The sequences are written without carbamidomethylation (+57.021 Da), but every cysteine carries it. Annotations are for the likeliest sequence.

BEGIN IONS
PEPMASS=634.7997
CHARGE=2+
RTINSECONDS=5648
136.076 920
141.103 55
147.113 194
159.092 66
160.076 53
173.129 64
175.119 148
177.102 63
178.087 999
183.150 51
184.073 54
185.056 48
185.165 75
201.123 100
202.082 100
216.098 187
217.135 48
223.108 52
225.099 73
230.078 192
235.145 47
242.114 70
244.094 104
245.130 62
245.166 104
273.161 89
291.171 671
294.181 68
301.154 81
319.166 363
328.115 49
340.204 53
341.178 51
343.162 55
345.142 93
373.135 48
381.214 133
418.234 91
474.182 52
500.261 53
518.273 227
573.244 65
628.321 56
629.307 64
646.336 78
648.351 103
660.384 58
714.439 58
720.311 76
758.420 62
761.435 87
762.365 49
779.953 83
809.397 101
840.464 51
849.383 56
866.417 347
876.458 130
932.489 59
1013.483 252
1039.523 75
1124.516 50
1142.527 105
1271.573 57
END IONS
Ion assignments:
| m/z | ion |
|---|---|
| 175.12 | y1 |
| 648.35 | y5 |
| 761.44 | y6 |
| 876.46 | y7 |
| 1039.52 | y8 |
| 230.08 | b2 |
| 202.08 | a2 |
| 136.08 | immonium Y |
Ranking:
1) NDYDLCSLLR, probability 0.99
Modifications: only the fixed ones; Formula: C53H85N15O19S; Calculated mass: 1267.5867 Da; Precursor error: -1.4 ppm; Matched intensity: 21%; Backbone bonds with an ion: 5 of 9; Order taken from the database: N1-D2, C6-L9

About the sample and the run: The sample was obtained from Bombyx mori. Conditions of this sample: material: whole animal; time: egg, freshly laid (white); stage: egg. Peptides were generated by digestion with trypsin. Setup: Orbitrap Exploris 480, HCD.